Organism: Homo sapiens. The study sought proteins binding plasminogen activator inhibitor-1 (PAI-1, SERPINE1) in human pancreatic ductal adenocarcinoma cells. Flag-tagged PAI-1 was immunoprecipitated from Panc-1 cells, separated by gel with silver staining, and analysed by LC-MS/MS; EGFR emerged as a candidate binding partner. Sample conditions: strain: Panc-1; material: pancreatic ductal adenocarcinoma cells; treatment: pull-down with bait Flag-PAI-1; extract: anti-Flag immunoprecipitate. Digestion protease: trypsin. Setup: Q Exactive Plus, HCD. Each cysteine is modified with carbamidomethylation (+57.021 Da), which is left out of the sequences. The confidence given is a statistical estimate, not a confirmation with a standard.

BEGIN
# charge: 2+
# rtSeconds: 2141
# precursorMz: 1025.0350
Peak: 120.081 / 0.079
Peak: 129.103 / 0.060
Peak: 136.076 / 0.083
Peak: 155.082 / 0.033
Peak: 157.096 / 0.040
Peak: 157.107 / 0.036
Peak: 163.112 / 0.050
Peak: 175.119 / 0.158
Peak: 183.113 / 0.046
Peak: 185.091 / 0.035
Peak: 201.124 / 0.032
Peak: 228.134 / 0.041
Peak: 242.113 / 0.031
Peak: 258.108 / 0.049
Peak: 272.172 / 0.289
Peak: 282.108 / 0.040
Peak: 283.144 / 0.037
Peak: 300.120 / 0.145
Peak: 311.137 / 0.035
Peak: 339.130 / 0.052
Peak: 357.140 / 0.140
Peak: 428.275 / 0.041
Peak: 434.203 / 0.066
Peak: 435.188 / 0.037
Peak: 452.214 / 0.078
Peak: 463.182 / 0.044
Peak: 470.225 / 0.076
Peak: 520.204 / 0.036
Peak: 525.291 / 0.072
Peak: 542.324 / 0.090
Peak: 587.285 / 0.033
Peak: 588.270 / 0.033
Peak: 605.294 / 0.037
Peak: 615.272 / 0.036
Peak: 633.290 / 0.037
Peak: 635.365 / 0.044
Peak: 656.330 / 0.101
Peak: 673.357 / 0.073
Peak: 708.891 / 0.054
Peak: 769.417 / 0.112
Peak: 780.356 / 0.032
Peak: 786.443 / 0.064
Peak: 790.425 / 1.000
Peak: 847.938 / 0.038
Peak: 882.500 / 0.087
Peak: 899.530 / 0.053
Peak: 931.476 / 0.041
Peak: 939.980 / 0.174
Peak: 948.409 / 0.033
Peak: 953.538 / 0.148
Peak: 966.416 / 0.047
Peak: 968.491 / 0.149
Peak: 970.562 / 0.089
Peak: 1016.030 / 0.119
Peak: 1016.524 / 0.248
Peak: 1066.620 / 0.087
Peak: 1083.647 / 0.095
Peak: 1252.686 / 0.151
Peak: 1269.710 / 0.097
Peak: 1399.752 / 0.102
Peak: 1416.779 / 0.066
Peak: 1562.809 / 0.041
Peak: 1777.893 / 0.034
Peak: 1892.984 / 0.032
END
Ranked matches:
* LGPSDYFGEIALLMNRPR (99%)
Matched intensity: 88% | Bond coverage: 14 of 17 | Protein match: cAMP-dependent protein kinase type I-alpha regulatory subunit (PRKAR1A, P10644) | Location: 318-335 | Species: Homo sapiens | Order not fixed by the main ion series: P3-S4, G8-E9, M14-N15
Assignments:
m/z 120.081: immonium F
m/z 136.076: immonium Y
m/z 155.082: internal-GP
m/z 157.096: internal-PS-CO
m/z 157.107: y1-H2O
m/z 175.119: y1
m/z 185.091: internal-PS
m/z 242.113: internal-GPS
m/z 272.172: y2
m/z 282.108: internal-PSD-H2O
m/z 283.144: internal-YF-CO
m/z 300.120: internal-PSD
m/z 311.137: internal-YF
m/z 357.140: internal-GPSD
m/z 428.275: y3
m/z 452.214: b5-H2O
m/z 463.182: internal-PSDY
m/z 470.225: b5
m/z 525.291: y4-NH3
m/z 605.294: a6
m/z 615.272: b6-H2O
m/z 633.290: b6
m/z 635.365: y11 2+
m/z 656.330: y5-NH3
m/z 673.357: y5
m/z 708.891: y12 2+
m/z 769.417: y6-NH3
m/z 780.356: b7
m/z 786.443: y6
m/z 790.425: y13 2+
m/z 847.938: y14 2+
m/z 882.500: y7-NH3
m/z 899.530: y7
m/z 931.476: y16-NH3 2+
m/z 939.980: y16 2+
m/z 948.409: b9-H2O
m/z 953.538: y8-NH3
m/z 966.416: b9
m/z 968.491: y17 2+
m/z 970.562: y8
m/z 1016.030: precursor-H2O 2+
m/z 1016.524: precursor-NH3 2+
m/z 1066.620: y9-NH3
m/z 1083.647: y9
m/z 1252.686: y11-NH3
m/z 1269.710: y11
m/z 1399.752: y12-NH3
m/z 1416.779: y12
m/z 1562.809: y13-NH3
m/z 1777.893: b16